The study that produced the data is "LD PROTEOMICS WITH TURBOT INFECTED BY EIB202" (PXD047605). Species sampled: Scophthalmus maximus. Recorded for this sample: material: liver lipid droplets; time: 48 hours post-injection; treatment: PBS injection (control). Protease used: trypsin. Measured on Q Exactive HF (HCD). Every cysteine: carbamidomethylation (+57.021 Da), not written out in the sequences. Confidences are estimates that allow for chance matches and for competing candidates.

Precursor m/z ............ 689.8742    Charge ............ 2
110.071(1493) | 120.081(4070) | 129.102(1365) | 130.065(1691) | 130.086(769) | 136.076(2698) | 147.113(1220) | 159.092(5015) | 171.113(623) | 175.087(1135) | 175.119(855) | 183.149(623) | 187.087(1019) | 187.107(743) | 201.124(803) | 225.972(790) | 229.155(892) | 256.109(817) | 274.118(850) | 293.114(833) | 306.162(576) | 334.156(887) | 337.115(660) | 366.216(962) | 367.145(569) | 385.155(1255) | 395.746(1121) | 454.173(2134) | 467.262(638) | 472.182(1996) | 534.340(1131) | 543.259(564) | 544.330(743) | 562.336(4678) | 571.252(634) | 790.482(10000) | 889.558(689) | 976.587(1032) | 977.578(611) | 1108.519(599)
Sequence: ESWSVPLLTHPL (confidence 0.99)
Molecular formula: C65H99N15O18 | Calculated monoisotopic mass: 1377.7293 Da | Backbone bonds with an ion: 6 of 11 | Protein match: PH domain-containing protein (F2P81_006709, A0A6A4TD49) | Observed mass: 1377.734 Da | Order not fixed by the main ion series: E1-W3, P6-L8, P11-L12
What each peak is: y2 at 229.16; y3 at 366.22; y4 at 467.26; y7 at 790.48; y7(2+) at 395.75; y8 at 889.56; y9 at 976.59; y5-18 at 562.34; b3-18 at 385.16; b4-18 at 472.18; b5-18 at 571.25; int(SV) at 187.11; int(SW-18) at 256.11; int(SW) at 274.12; imm. H at 110.07; imm. W at 159.09